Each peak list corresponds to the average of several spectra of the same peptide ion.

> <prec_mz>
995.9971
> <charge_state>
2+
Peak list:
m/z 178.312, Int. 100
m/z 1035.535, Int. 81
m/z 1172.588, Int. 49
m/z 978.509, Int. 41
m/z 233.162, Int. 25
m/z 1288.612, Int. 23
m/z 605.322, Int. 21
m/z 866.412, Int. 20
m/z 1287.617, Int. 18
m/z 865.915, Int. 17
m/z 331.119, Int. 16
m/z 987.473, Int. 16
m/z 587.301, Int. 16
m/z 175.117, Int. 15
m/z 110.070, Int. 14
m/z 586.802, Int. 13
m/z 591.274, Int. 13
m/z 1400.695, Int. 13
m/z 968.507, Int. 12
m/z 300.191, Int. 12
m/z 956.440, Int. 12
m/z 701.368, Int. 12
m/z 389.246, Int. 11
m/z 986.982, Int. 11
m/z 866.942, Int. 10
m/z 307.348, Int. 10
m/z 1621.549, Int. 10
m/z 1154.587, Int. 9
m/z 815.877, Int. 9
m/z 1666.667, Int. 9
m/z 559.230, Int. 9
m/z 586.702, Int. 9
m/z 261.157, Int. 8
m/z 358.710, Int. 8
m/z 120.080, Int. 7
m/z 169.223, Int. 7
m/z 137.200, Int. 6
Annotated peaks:
- 175.117: y1
- 389.246: y3
- 605.322: y5
- 978.509: y8
- 1035.535: y9
- 1172.588: y10
- 586.802: y10 2+
- 1287.617: y11
- 1400.695: y12
- 865.915: y15 2+
- 261.157: b2
- 591.274: b5
- 956.440: b8
- 587.301: y5-H2O
- 701.368: y6-NH3
- 1154.587: y10-H2O
- 233.162: a2
- 986.982: prec-H2O 2+
- 987.473: prec-NH3 2+
- 331.119: int TND
- 110.070: imm. H
- 120.080: imm. F
- 866.412: y15 2+ iso1
- 1288.612: y11 iso1
Sequences that fit:
* LFTNDLDHGPYISETLR (confidence 0.99)
PTMs: none | Formula: C89H135N23O29 | Calculated mass: 1989.9796 Da | Matched intensity: 70% | Protein match: DNA-directed RNA polymerase subunit beta (rpoB, P0A8V2) | Protein positions: 336-352 | Protein's organism: Escherichia coli | Stretches of unproven order: L1-F2, T3-D5, P10-I12, S13-E14, T15-L16

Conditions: Taxonomy: Escherichia coli. Ions fragmented via HCD.